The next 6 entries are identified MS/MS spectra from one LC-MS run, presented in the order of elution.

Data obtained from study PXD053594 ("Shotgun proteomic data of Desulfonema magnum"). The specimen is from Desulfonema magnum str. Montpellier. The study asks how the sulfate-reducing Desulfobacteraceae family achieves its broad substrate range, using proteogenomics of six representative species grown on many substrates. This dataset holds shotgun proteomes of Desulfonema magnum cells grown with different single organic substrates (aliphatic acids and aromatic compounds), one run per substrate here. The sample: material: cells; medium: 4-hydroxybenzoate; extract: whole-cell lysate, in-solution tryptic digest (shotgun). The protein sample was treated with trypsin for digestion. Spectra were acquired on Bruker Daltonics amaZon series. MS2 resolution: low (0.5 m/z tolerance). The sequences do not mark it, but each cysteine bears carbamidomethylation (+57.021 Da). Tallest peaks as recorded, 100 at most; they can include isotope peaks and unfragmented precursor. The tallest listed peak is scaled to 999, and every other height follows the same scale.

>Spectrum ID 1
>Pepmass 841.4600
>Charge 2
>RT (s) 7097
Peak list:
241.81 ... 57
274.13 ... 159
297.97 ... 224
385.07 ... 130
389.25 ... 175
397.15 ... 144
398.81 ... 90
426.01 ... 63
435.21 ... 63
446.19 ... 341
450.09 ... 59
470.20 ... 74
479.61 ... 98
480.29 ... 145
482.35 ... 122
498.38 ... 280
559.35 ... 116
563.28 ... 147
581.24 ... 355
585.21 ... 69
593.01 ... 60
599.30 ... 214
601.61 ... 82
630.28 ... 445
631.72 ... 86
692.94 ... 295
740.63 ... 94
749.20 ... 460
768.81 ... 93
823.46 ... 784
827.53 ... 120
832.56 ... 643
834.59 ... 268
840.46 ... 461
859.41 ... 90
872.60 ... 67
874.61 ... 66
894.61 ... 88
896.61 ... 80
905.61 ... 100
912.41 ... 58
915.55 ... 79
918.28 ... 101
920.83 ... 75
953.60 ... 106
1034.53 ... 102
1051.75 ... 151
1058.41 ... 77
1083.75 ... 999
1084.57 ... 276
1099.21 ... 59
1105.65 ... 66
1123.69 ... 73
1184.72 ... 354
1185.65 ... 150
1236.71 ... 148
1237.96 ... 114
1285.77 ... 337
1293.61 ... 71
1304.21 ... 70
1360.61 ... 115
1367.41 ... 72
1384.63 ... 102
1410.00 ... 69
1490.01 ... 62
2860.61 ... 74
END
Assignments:
274.13 y2 +VR
389.25 y3 +D
446.19 y4 +G
559.35 y5 +L
630.28 y6 +A
1083.75 y10
1184.72 y11 +T
593.01 y11++
1285.77 y12 +T
1384.63 y13 +V
692.94 y13++
749.20 y14++ +I
297.97 b3 +AII
397.15 b4 +V
498.38 b5 +T
599.30 b6 +T
953.60 b9 +PQE
1123.69 b11 +VA
1236.71 b12 +L
1293.61 b13 +G
740.63 y14-H2O++
480.29 b5-H2O
581.24 b6-H2O
1034.53 b10-H2O
1105.65 b11-H2O
1490.01 b15-H2O
470.20 a5
832.56 prec-H2O++
1084.57 y10 M+1
1185.65 y11 M+1
Peptide: AIIVTTPQEVALGDVR (99%)

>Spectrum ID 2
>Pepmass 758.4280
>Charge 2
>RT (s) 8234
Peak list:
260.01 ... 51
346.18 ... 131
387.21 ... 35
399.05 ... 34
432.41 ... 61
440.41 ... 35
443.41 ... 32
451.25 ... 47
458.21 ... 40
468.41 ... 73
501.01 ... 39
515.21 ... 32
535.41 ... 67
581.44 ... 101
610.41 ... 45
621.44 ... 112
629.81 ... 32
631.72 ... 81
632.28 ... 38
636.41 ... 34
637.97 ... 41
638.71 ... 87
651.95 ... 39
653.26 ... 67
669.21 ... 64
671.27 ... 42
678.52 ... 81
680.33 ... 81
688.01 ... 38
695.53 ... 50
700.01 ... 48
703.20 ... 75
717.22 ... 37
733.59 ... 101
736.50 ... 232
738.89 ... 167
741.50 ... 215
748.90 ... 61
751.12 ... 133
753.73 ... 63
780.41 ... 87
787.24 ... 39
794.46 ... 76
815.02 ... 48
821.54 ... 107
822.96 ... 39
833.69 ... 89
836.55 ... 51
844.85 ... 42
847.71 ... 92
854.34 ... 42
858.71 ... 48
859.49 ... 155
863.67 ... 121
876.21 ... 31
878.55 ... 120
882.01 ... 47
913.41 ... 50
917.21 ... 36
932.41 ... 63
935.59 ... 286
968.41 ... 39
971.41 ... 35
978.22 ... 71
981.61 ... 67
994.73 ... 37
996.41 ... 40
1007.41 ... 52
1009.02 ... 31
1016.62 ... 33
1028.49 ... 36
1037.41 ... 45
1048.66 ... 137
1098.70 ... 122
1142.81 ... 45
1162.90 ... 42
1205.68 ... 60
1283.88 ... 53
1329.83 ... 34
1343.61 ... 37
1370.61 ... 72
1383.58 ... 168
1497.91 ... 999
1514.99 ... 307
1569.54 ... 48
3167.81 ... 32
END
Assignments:
821.54 y7
878.55 y8 +G
935.59 y9 +G
1048.66 y10 +I
637.97 y12++ +LI
468.41 b4
638.71 b6 +IG
695.53 b7 +G
863.67 b9 +PA
636.41 y5-NH3
451.25 b4-NH3
621.44 b6-NH3
678.52 b7-NH3
440.41 a4
610.41 a6
581.44 b5 or y11++
Peptide: QILIIGGPAPYFAR (90%)

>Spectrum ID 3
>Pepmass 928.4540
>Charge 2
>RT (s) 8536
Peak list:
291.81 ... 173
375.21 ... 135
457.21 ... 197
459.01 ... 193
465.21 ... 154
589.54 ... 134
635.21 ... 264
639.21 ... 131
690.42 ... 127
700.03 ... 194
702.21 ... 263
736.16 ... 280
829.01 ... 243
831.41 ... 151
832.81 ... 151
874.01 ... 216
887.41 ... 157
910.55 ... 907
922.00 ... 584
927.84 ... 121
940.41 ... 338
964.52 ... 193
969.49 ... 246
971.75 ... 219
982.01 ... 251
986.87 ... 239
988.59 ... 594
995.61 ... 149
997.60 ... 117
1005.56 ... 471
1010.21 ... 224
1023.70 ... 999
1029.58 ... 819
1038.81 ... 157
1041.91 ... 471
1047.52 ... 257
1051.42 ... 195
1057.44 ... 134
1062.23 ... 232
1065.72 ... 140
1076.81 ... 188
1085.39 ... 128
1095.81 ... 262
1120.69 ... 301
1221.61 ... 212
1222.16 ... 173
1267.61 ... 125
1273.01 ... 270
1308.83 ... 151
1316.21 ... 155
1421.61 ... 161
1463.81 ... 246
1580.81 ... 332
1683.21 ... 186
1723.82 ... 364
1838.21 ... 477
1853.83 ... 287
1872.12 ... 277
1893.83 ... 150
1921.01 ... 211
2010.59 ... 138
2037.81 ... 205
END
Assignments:
375.21 y3 +AER
702.21 y6 +LTL
1023.70 y9 +SYA
1120.69 y10 +P
1221.61 y11 +T
1308.83 y12 +S
1421.61 y13 +L
635.21 b6
736.16 b7 +T
1267.61 b12
1463.81 b14-H2O
Peptide: TDAFLSTPSYALTLAER (99%)

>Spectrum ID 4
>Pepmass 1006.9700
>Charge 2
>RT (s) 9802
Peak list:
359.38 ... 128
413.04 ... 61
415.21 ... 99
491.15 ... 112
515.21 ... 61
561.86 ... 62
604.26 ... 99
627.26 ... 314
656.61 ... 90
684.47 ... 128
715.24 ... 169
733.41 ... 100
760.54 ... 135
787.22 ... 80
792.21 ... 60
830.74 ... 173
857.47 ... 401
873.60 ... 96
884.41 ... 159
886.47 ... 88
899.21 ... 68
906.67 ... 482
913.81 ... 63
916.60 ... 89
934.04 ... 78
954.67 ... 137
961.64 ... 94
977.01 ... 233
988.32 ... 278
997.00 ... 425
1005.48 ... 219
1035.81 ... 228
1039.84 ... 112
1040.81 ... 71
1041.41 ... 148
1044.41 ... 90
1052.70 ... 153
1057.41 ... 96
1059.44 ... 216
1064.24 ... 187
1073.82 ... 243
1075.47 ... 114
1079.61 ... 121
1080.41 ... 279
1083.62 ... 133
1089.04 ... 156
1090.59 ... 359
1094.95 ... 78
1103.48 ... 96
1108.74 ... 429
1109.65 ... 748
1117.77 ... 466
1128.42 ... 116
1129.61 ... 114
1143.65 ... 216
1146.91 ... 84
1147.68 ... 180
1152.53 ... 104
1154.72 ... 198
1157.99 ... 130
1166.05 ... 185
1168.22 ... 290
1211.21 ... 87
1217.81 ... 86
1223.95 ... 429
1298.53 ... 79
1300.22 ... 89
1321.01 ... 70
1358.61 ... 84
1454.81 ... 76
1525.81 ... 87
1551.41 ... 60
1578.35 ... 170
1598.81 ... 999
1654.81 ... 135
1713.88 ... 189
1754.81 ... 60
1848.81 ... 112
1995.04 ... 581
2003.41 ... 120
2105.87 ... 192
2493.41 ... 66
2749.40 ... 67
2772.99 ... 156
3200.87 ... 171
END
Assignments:
359.38 y3 +LVK
715.24 y6 +NLE
830.74 y7 +D
961.64 y8 +M
1108.74 y9 +F
1223.95 y10 +D
1598.81 y13 +PDY
1713.88 y14 +D
857.47 y14++
906.67 y15++ +V
415.21 b4
627.26 b6 +PD
1052.70 b9 +YDF
1298.53 b11 +MD
1525.81 b13 +NL
1654.81 b14 +E
1848.81 b16-H2O
Peptide: ISVDPDYDFMDNLELVK (99%)

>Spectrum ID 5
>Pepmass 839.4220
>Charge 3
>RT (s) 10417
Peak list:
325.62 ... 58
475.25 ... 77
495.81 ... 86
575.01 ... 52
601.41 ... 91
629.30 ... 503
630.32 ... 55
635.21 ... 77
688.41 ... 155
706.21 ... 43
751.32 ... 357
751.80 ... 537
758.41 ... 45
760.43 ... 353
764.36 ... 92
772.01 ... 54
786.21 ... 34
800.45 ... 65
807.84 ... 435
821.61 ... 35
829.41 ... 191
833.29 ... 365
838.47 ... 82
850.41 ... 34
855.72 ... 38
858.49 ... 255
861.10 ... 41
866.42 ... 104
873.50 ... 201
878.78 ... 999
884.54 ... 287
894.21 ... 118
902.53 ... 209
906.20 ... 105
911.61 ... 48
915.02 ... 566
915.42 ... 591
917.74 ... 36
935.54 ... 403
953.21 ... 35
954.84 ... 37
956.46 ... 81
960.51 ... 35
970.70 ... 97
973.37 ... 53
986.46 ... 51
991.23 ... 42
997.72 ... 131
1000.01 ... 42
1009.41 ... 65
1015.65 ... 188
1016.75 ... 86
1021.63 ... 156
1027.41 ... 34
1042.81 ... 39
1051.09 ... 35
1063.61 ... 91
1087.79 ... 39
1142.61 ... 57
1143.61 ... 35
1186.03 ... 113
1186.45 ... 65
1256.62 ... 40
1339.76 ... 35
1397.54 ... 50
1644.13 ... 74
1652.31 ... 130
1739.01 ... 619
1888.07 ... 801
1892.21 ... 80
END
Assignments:
475.25 y4
629.30 y6 +PG
760.43 y7 +M
495.81 y9++ +MV
751.80 y14++
807.84 y15++ +L
858.49 y16++ +T
915.42 y17++ +L
1000.01 y19++ +GI
688.41 b7
902.53 b9 +LT
1015.65 b10 +L
764.36 b15++
829.41 b16++ +M
878.78 b17++ +V
1888.07 b18 +M
1021.63 b20++ +PG
1186.03 b23++ +DNV
906.20 y17-H2O++
991.23 y19-H2O++
884.54 b9-H2O
997.72 b10-H2O
935.54 b18-H2O++
833.29 prec-H2O+++
630.32 y6 M+1
1016.75 b10 M+1
Peptide: TTDVTGILTLPEGVEMVMPGDNVK (90%)

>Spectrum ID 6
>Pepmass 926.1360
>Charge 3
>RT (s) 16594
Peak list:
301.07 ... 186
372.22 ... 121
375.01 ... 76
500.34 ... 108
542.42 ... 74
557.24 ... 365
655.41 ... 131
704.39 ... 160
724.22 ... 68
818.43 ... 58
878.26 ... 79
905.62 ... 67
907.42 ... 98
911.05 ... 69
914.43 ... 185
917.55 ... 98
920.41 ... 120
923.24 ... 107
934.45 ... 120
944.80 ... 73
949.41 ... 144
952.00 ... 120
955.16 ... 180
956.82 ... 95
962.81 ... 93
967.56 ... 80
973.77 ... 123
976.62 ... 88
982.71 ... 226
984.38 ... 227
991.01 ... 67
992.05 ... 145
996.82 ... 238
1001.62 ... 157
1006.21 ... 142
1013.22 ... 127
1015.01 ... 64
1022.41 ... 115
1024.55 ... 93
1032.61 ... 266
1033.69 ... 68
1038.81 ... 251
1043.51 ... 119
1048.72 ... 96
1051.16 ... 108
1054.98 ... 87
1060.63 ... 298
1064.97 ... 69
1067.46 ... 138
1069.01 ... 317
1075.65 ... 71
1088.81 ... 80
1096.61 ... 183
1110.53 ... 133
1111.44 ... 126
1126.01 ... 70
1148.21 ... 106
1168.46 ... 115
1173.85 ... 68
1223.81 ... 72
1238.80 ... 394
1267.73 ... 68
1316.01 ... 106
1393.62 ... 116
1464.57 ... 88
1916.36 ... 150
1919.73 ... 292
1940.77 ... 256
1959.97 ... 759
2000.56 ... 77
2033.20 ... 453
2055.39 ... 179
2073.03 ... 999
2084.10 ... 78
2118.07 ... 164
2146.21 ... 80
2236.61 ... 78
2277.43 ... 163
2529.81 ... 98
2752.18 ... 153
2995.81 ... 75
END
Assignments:
301.07 y3 +GPK
372.22 y4 +A
500.34 y5 +Q
557.24 y6 +G
704.39 y7 +F
1001.62 y10 +LAI
967.56 y19++
542.42 b6
655.41 b7 +I
914.43 b10 +GMA
944.80 b19++
1959.97 b20 +A
2073.03 b21 +I
1110.53 b22++ +F
1238.80 b25++ +GQA
1316.01 b27++ +GP
920.41 prec-H2O+++
Peptide: VAGGQEIGMACDLAISSDLAIFGQAGPK (90%)